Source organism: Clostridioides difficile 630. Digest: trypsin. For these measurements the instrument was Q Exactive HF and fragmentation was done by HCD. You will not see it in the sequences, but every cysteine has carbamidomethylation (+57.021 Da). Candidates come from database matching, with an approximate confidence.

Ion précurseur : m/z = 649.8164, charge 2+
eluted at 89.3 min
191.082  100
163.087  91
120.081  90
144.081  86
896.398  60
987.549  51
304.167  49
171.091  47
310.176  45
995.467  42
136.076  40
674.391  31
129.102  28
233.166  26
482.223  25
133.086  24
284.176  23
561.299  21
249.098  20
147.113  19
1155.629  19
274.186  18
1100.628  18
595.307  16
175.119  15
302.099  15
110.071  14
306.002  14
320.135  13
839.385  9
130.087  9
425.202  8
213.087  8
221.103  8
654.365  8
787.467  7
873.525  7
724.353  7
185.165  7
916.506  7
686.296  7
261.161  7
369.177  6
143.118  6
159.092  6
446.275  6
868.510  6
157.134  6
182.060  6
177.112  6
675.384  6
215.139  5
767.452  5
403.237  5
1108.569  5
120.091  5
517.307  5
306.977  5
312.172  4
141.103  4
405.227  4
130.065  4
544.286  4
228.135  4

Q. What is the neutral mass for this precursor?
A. Using (m/z − 1.00728) × 2, the mass is 1297.618 Da.

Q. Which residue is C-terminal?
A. Lysine (K)

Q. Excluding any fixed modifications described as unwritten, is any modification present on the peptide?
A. Yes. Modification(s): carbamylation on the N-terminus.

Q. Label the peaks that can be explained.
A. 147.113 y1 +K; 310.176 y2 +Y; 425.202 y3 +D; 482.223 y4 +G; 595.307 y5 +I; 724.353 y6 +E; 839.385 y7 +D; 896.398 y8 +G; 995.467 y9 +V; 191.082 b1 +[+43.0058]-F; 304.167 b2 +I; 403.237 b3 +V; 129.102 y1-H2O; 130.087 y1-NH3; 163.087 a1; 302.099 int(GDE); 120.081 immonium F; 136.076 immonium Y

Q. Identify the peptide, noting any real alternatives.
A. [+43.0058]-FIVGDEIGDYK [0.85] / none of these [0.15]